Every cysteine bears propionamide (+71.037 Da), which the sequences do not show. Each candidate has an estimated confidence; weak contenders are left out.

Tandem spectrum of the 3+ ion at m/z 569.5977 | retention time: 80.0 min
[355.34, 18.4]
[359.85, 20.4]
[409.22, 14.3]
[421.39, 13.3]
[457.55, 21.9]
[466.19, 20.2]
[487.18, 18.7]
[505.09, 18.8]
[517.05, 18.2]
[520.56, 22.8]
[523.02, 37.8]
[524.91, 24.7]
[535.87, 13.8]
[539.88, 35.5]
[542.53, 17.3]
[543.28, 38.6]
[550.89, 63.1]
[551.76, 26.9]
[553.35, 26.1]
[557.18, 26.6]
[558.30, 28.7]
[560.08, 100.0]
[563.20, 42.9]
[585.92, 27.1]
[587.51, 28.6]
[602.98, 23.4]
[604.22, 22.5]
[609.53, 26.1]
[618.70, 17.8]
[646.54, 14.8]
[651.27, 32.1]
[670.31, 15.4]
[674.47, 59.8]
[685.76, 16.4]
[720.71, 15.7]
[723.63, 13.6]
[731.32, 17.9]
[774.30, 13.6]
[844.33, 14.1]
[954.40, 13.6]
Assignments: 550.89 [y13(3+) or b9-H2O(2+)], 560.08 [b9(2+)], 674.47 [y11(2+)]
Possible peptides:
1. GCKENTREEEGDIR, probability 90%
Modifications: only the fixed ones | Theoretical neutral mass: 1705.7690 Da | Precursor mass error: +1.4 ppm | Bond coverage: 2 of 13 | Protein: Trimethylamine methyltransferase (CPZ25_013350, A0A4P9C9J9) | Observed mass: 1705.771 Da

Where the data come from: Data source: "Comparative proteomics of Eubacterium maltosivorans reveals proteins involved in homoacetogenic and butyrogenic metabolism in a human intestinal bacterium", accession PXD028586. Organism(s): Eubacterium maltosivorans. The sample: material: cells; time: late exponential phase. Protease used: trypsin. The spectra come from LTQ Orbitrap, and fragmentation was by CID. The fragment scans are low resolution (about ±0.5 m/z).